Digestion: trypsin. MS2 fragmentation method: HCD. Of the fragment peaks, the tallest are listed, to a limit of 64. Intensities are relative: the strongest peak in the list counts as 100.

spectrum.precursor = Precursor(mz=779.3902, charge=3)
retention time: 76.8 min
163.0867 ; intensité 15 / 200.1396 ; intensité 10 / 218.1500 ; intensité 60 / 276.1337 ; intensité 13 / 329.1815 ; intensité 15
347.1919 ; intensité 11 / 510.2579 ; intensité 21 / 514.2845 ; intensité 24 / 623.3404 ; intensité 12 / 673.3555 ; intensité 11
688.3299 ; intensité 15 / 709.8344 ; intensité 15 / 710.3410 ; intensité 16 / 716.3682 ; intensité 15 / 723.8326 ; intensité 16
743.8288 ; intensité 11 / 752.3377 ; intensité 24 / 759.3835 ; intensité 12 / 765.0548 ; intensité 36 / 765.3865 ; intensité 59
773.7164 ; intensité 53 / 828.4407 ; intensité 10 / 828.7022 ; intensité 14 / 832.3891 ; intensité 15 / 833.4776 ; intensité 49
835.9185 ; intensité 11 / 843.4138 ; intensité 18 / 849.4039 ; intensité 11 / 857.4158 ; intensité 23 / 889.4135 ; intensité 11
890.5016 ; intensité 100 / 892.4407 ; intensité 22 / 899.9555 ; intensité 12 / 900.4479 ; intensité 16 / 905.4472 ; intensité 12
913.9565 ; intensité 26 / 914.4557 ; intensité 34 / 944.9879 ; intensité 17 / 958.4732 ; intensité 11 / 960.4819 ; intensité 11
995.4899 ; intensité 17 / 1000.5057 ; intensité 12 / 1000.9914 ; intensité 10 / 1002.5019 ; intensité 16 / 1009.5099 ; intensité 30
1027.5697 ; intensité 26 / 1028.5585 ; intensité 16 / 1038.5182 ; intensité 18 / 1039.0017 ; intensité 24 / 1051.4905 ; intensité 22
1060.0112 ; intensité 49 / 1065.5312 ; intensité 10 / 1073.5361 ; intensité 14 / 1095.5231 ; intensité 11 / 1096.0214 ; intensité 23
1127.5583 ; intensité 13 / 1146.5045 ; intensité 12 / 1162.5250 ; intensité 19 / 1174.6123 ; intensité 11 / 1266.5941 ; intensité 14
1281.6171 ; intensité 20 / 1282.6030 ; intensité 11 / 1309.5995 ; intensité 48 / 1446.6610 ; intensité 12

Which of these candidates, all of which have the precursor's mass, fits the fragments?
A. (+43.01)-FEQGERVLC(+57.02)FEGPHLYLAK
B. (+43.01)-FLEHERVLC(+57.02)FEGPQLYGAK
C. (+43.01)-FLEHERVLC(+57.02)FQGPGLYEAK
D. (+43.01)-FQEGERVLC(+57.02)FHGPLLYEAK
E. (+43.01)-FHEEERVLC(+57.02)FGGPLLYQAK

Candidate D, (+43.01)-FQEGERVLC(+57.02)FHGPLLYEAK.

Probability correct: 0.99
Matched peaks: 218.15 is y(2), 347.19 is y(3), 510.26 is y(4), 623.34 is y(5), 833.48 is y(7), 890.50 is y(8), 1027.57 is y(9), 514.28 is y(9)^2+, 1174.61 is y(10), 944.99 is y(16)^2+, 1009.51 is y(17)^2+, 1073.54 is y(18)^2+, 889.41 is b(7), 1002.50 is b(8), 1162.53 is b(9), 1309.60 is b(10), 1446.66 is b(11), 723.83 is b(11)^2+, 752.34 is b(12)^2+, 857.42 is b(14)^2+, 913.96 is b(15)^2+, 995.49 is b(16)^2+, 1060.01 is b(17)^2+, 1095.52 is b(18)^2+, 200.14 is y(2)-18, 329.18 is y(3)-18, 765.39 is y(13)-17^2+, 1000.51 is y(17)-18^2+, 1000.99 is y(17)-17^2+, 743.83 is b(12)-17^2+, 905.45 is b(15)-17^2+, 1051.49 is b(17)-17^2+, 163.09 is a(1), 773.72 is precursor-17^3+, 914.46 is b(15)^2+ isotope, 1096.02 is b(18)^2+ isotope